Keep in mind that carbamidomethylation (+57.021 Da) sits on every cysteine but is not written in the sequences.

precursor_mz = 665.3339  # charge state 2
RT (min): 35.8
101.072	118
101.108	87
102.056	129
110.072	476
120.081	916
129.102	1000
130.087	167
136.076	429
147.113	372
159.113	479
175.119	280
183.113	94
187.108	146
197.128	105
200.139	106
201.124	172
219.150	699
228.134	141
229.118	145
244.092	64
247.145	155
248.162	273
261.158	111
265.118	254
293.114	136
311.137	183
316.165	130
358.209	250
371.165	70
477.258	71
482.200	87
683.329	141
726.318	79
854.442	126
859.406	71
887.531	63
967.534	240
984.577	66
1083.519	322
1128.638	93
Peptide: FVSAIEGMHPNK
Estimated confidence: very likely
Mods: none | Formula: C59H92N16O17S | Precursor error: -1.1 ppm | Order not fixed by the main ion series: F1-V2, S3-E6, G7-H9
Matched peaks:
m/z 147.11: y1+
m/z 261.16: y2+
m/z 358.21: y3+
m/z 683.33: y6+
m/z 1083.52: y10+
m/z 247.15: b2+
m/z 129.10: y1-H2O+
m/z 130.09: y1-NH3+
m/z 477.26: y4-H2O+
m/z 316.17: b3-H2O+
m/z 219.15: a2+
m/z 159.11: int(VS-CO)
m/z 187.11: int(VS)
m/z 101.11: immonium K
m/z 102.06: immonium E
m/z 110.07: immonium H
m/z 120.08: immonium F

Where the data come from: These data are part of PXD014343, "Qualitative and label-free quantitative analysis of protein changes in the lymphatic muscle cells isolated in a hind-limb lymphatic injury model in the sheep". Derived from Ovis aries. The sample: material: primary lymphatic muscle cells (cultured); medium: DMEM high glucose with 10% fetal bovine serum; pooling: cells pooled from three sheep by leg of origin. The sample was digested using trypsin. The instrument in this experiment was Q Exactive.